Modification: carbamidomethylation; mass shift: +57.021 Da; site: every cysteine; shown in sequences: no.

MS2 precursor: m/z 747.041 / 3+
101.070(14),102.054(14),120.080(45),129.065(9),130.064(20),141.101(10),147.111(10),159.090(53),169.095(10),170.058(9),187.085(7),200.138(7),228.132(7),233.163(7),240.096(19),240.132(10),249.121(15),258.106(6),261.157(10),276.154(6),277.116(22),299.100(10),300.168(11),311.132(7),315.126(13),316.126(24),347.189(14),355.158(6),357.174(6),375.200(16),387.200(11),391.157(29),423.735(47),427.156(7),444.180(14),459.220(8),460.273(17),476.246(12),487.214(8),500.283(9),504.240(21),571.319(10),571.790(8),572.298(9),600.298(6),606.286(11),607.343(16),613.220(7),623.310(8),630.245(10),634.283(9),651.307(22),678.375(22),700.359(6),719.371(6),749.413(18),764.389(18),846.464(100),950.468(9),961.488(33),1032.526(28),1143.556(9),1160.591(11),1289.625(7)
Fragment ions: 147.11 is y1 | 276.15 is y2 | 347.19 is y3 | 460.27 is y4 | 607.34 is y5 | 678.38 is y6 | 749.41 is y7 | 846.46 is y8 | 423.74 is y8 2+ | 961.49 is y9 | 1032.53 is y10 | 1160.59 is y11 | 1289.63 is y12 | 277.12 is b2 | 391.16 is b3 | 504.24 is b4 | 651.31 is b5 | 764.39 is b6 | 950.47 is b7 | 1143.56 is y11-NH3 | 571.79 is y11-H2O 2+ | 487.21 is b4-NH3 | 634.28 is b5-NH3 | 249.12 is a2 | 476.25 is a4 | 623.31 is a5 | 141.10 is PA-CO internal | 169.10 is PA internal | 200.14 is NL-CO internal | 228.13 is NL internal | 233.16 is LF-CO internal | 240.10 is EQ-H2O internal | 240.13 is PAA internal | 258.11 is EQ internal | 261.16 is LF internal | 300.17 is IW internal | 315.13 is QAD internal | 316.13 is WE internal | 355.16 is ADPA internal | 357.17 is ENL internal | 375.20 is NLF internal | 387.20 is PAAF internal | 444.18 is WEQ internal | 500.28 is PAAFL internal | 571.32 is PAAFLA internal | 101.07 is Q immonium | 102.05 is E immonium | 120.08 is F immonium | 159.09 is W immonium
Top hit: FENLFIWEQADPAAFLAEK
Certainty: secure
Not ruled out: n/a
PTMs: none
Molecular formula: C107H151N23O30
Theoretical neutral mass: 2238.0997 Da
Explained intensity: 87%
Bond coverage: 17 of 18

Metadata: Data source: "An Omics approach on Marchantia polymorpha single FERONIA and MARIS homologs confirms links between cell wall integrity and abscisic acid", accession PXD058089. The specimen is from Marchantia polymorpha. Sample details: run type: fraction series; material: thallus with rhizoids; pooled conditions: Tak-1, Tak-2, Mpfer-1, Mpmri-1; extract: strong cation exchange fractionation; fraction: SCX fraction 8. The peptides result from digestion with trypsin. Instrument: Q Exactive Plus; fragmentation: HCD.